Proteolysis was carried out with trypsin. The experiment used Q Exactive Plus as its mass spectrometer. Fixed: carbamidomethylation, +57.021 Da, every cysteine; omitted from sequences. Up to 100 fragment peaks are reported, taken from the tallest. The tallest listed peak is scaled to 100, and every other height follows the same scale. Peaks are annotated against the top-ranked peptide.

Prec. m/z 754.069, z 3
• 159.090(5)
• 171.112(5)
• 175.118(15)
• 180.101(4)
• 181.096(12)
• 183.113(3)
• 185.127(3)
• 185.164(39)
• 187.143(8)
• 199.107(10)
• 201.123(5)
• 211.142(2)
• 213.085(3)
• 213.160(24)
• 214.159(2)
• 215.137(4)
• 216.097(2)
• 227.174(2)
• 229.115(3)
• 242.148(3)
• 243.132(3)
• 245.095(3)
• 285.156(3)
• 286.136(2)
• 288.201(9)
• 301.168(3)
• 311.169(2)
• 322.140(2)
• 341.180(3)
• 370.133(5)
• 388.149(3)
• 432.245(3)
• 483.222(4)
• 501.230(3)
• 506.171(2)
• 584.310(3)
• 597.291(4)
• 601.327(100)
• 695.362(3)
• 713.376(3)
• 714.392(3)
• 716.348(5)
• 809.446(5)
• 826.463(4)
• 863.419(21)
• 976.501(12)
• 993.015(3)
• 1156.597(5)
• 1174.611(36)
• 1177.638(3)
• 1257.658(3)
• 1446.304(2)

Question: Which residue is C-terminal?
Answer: Arginine, R.

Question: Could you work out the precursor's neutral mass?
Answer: 2259.185 Da, obtained as 3 × (m/z − 1.00728).

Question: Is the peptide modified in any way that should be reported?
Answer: Yes, report oxidation on M10.

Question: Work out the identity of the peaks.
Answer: 175.118 is y1 +R, 288.201 is y2 +L, 601.327 is y5 +PSE, 301.168 is y5++, 716.348 is y6 +D, 863.419 is y7 +F, 976.501 is y8 +I, 1174.611 is y10 +PT, 213.160 is b2 +LV, 713.376 is b7, 826.463 is b8 +I, 584.310 is y5-NH3, 1156.597 is y10-H2O, 695.362 is b7-H2O, 809.446 is b8-NH3, 185.164 is a2, 171.112 is int PT-CO, 181.096 is int PT-H2O, 187.143 is int TI-CO, 199.107 is int PT, 201.123 is int LD-CO, 213.085 is int DP, 215.137 is int TI, 216.097 is int NT, 227.174 is int IL, 229.115 is int LD, 243.132 is int EL, 245.095 is int M(ox)P, 286.136 is int LDG

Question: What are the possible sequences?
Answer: LVLDGNTILM(ox)PTIFDPSELR
Chance of being right: 0.99
Alternatives: none